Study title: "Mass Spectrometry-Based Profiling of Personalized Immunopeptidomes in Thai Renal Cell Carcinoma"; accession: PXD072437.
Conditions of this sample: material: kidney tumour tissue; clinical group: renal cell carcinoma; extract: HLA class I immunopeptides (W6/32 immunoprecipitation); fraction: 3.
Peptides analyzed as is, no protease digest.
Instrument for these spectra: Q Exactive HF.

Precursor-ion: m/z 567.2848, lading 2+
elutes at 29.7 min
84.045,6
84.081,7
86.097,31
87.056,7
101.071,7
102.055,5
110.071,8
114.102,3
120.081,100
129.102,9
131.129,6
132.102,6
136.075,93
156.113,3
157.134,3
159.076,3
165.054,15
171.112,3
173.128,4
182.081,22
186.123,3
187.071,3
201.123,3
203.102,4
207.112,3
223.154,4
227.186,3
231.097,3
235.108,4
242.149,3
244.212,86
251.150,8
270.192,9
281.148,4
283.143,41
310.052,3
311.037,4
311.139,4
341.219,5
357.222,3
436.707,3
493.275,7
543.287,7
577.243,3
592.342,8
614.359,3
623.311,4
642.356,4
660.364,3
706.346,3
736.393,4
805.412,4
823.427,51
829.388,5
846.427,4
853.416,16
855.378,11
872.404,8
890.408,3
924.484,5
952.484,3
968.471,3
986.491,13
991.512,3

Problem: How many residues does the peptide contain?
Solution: A total of 9 residues.

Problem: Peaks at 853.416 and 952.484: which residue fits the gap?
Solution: The gap comes to 99.068. The residue that fits is valine (V), residue mass 99.068.

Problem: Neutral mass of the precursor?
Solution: 1132.555 Da = 2 × (m/z − 1.00728).

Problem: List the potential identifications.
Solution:
  FYSIRGEVY (very high)

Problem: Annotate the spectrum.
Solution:
120.081	imm. F
136.075	imm. Y
823.427	y7
283.143	a2
86.097	imm. L/I
182.081	y1
853.416	b7
986.491	y8
270.192	IR internal
84.045	imm. E-18
924.484	a8
102.055	imm. E
736.393	y6
311.139	b2
281.148	y2
805.412	y7-18
173.128	SI-28 internal
623.311	y5
201.123	SI internal
952.484	b8
357.222	SIR internal
159.076	GE-28 internal
968.471	y8-18
187.071	GE internal